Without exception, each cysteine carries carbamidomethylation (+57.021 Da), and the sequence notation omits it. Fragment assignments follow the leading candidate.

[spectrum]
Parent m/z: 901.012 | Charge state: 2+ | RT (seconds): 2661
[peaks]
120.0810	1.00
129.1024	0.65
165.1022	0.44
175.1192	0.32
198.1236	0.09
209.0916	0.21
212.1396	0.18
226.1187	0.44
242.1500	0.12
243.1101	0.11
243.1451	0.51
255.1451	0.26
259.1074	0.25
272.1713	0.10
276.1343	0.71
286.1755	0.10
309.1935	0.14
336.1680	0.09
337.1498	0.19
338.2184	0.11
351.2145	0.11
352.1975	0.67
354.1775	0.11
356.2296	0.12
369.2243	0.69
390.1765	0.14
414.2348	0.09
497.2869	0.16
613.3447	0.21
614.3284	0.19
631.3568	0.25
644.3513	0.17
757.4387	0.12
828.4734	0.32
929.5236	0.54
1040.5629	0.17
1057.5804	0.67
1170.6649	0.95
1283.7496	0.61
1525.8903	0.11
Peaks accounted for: 120.0810 imm F, 1170.6649 y10, 276.1343 b2, 369.2243 y3, 1057.5804 y9, 352.1975 y3-NH3, 1283.7496 y11, 929.5236 y8, 243.1451 NK internal, 226.1187 QP internal, 175.1192 y1, 828.4734 y7, 255.1451 y2-NH3, 259.1074 b2-NH3, 631.3568 b5, 613.3447 b5-H2O, 614.3284 b5-NH3, 644.3513 y5, 1040.5629 y9-NH3, 497.2869 y4, 390.1765 b3, 757.4387 y6, 356.2296 NKL internal, 242.1500 LQ internal, 351.2145 y3-H2O, 1525.8903 y13, 243.1101 QN internal, 286.1755 TAL internal, 272.1713 y2, 414.2348 LQTA internal, 198.1236 QP-CO internal
Candidates: {"FQNKLLQTALFQPPR": "99%"}
Elemental formula: C84H133N23O21 | Theoretical neutral mass: 1800.0046 Da | Neutral mass: 1800.009 Da

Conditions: The fragments were produced by HCD. Material: synthetic peptides.